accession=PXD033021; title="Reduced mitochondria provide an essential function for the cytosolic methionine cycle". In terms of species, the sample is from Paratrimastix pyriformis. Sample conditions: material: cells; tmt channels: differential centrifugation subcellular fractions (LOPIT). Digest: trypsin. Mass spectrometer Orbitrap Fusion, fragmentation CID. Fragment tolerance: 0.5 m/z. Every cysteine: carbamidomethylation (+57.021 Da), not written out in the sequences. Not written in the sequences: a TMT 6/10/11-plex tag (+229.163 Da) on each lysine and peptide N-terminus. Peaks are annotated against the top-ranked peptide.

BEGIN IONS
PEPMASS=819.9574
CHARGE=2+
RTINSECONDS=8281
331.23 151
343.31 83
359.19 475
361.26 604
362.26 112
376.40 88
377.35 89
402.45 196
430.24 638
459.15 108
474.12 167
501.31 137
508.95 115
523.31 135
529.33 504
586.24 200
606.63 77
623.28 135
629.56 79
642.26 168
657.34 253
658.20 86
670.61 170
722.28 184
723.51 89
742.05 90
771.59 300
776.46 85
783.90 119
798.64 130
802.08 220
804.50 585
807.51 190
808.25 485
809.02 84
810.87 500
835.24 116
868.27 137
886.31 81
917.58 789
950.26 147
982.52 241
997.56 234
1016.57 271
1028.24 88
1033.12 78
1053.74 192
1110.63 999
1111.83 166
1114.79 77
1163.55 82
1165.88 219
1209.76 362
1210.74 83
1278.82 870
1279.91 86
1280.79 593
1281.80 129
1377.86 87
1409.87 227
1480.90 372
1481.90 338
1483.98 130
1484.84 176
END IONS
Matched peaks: a_1 (331.23) | y_3-H2O (343.31) | b_1 (359.19) | y_3 (361.26) | y_3+i (362.26) | a_2 (402.45) | b_2 (430.24) | a_3 (501.31) | b_3 (529.33) | b_4 (586.24) | y_5 (623.28) | a_5 (629.56) | b_5 (657.34) | b_5+i (658.20) | y_6 (722.28) | b_6 (804.50) | parent-H2O^2 (810.87) | b_7 (917.58) | y_8 (982.52) | b_8 (1016.57) | y_9 (1053.74) | y_10 (1110.63) | b_9 (1163.55) | y_11 (1209.76) | y_11+i (1210.74) | b_10 (1278.82) | b_10+i (1279.91) | y_12 (1280.79) | y_12+i (1281.80) | b_11 (1377.86)
Potential peptides:
- EAVGAFIVFDVSR	99%
Modified residues: only the fixed ones | Chemical formula: C73[13C]4H120N17[15N]O21 | Theoretical neutral mass: 1637.8980 Da | Matched intensity: 64% | Cleavages seen: 11 of 12 | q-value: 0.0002 | Source protein: Ras-related protein Rab (PAPYR_3083, A0ABQ8UNR5) | Residues: 89-101 | Protein's organism: Paratrimastix pyriformis | Precursor neutral mass: 1637.900 Da | Order taken from the database: S12-R13